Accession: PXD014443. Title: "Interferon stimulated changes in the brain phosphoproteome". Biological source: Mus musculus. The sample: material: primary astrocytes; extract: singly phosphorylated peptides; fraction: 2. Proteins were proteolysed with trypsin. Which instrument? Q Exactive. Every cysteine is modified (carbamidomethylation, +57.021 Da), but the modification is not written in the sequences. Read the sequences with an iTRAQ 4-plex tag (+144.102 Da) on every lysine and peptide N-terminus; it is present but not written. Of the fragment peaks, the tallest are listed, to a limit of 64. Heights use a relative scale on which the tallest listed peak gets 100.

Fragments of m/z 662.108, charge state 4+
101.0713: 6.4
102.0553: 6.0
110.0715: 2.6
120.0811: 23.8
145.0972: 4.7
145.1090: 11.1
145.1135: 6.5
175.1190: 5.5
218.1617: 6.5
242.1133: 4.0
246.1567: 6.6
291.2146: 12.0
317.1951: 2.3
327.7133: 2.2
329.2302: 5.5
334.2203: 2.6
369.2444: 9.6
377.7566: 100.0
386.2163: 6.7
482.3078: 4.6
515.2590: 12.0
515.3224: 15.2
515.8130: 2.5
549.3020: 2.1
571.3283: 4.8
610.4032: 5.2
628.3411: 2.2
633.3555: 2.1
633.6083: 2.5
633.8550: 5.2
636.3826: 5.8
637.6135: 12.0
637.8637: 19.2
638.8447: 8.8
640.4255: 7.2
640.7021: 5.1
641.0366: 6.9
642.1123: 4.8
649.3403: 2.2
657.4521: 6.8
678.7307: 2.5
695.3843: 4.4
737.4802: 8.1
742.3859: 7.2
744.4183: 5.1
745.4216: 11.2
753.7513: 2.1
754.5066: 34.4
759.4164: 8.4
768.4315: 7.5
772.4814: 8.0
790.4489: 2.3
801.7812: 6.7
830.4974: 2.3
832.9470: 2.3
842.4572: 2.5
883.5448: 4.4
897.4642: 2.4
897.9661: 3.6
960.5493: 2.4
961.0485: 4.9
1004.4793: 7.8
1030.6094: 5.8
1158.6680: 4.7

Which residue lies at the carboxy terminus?
The residue is lysine (K).

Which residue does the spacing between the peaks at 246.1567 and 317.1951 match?
With a residue mass of 71.0371, alanine (A) matches the gap of 71.0384.

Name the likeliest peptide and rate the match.
TAS(ph)EINFDKLQFEPPLRK (prob. 99%)

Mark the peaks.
{"y_5(2+)": 377.7566, "y_5": 754.5066, "immonium F": 120.0811, "p-98(4+) iso1": 637.8637, "y_10(3+)": 515.3224, "y_1": 291.2146, "p-98(4+)": 637.6135, "b_4-98": 515.2590, "cleaved tag": 145.1090, "y_5-17(2+)": 369.2444, "b_9-98(2+)": 638.8447, "b_11-98(2+)": 759.4164, "y_5-17": 737.4802, "y_10(2+)": 772.4814, "b_8-98": 1004.4793, "b_6-98": 742.3859, "y_4-17": 640.4255, "y_13(3+) iso1": 641.0366, "y_4": 657.4521, "b_3-98": 386.2163, "b_1": 246.1567, "a_1": 218.1617, "immonium Q": 101.0713, "immonium E": 102.0553, "y_7": 1030.6094, "y_9(2+)": 636.3826, "y_4(2+)": 329.2302, "y_13(3+)": 640.7021, "y_13(2+) iso1": 961.0485, "y_8-17(2+)": 571.3283, "y_8": 1158.6680, "b_10-98(2+)": 695.3843, "y_6": 883.5448, "b_13-98(2+) iso1": 897.9661, "y_7(2+)": 515.8130, "b_13-98(2+)": 897.4642, "y_13(2+)": 960.5493, "b_2": 317.1951, "b_12-98(2+)": 832.9470, "NFDK internal": 649.3403, "b_5-98": 628.3411}

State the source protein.
Mitogen-activated protein kinase kinase kinase kinase 5 (Map4k5, Q8BPM2), residues 333 to 350.

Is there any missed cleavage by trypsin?
2 missed, following K9 and R17.

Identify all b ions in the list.
b1 and b2.